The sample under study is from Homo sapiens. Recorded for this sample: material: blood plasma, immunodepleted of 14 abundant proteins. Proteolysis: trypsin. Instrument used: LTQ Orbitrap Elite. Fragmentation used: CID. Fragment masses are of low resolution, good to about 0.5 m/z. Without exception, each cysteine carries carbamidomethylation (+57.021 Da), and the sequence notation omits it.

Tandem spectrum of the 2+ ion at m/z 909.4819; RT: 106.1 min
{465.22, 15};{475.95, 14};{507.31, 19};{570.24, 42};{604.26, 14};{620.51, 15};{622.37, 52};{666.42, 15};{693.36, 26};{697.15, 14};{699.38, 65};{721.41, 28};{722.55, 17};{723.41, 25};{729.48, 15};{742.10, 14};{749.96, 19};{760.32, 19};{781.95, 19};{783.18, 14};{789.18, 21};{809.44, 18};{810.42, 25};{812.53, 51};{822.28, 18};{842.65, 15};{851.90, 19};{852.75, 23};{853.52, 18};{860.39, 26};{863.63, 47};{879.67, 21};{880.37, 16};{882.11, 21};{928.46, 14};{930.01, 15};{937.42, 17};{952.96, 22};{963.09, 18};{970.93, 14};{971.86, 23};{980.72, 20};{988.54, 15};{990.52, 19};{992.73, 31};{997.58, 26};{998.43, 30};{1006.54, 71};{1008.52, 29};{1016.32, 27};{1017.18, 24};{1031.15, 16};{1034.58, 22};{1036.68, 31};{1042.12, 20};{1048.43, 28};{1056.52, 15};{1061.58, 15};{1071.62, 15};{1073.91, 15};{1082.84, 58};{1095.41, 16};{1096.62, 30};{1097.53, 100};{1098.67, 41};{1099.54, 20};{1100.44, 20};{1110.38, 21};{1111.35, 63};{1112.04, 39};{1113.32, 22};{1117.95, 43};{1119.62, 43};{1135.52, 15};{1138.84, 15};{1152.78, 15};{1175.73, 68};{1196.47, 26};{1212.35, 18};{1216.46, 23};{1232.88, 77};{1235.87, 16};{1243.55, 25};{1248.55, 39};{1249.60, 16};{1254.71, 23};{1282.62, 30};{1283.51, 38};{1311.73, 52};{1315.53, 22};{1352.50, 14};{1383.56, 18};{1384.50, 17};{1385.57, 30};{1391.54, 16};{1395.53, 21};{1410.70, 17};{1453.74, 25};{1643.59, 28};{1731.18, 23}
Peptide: [Formyl]-HLEVDVWVIEPQGLR (75%)
Measured neutral mass: 1816.949 Da
Peak identities:
| m/z | ion |
|---|---|
| 507.31 | b4 |
| 570.24 | y5 |
| 604.26 | b5-H2O |
| 622.37 | b5 |
| 693.36 | a6 |
| 699.38 | y6 |
| 721.41 | b6 |
| 722.55 | b6 13C |
| 812.53 | y7 |
| 988.54 | b8-H2O |
| 1006.54 | b8 |
| 1097.53 | y9 |
| 1098.67 | y9 13C |
| 1119.62 | b9 |
| 1248.55 | b10 |
| 1249.60 | b10 13C |
| 1311.73 | y11 |
| 1410.70 | y12 |